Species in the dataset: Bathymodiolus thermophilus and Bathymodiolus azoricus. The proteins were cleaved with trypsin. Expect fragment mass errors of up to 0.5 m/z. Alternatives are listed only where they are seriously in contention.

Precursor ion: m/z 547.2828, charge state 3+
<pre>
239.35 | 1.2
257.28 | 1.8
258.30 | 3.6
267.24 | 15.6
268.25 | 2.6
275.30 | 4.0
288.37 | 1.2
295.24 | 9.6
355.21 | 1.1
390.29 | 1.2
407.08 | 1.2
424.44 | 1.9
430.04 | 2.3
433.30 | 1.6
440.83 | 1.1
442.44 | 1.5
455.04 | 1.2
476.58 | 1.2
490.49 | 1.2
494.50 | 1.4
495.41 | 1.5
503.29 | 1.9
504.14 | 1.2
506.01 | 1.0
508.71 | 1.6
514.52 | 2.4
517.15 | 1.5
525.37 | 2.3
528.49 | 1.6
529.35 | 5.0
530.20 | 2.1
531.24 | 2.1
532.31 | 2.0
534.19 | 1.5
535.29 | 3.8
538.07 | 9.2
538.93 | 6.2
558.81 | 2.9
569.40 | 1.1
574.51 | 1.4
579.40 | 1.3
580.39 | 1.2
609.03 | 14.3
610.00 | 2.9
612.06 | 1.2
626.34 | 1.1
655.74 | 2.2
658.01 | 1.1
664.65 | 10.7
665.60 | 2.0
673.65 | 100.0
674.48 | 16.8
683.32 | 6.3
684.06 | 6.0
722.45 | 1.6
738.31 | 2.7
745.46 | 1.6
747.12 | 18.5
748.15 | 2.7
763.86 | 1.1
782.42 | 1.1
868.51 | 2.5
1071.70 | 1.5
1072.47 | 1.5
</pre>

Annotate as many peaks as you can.
258.30 = y2-NH3, 267.24 = a2, 275.30 = y2, 295.24 = b2, 430.04 = y7²⁺, 525.37 = b4, 609.03 = y10²⁺, 664.65 = y11-H2O²⁺, 673.65 = y11²⁺, 683.32 = b11²⁺, 747.12 = y12²⁺

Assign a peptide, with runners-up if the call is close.
1. FFETQEINKIDQK (prob. 0.99)

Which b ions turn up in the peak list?
b2, b4 and b11.

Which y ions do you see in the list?
y2, y7, y10, y11 and y12.

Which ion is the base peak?
mz=673.65; ion=y11²⁺; description=the last 11 residues (ETQEINKIDQK), charge 2+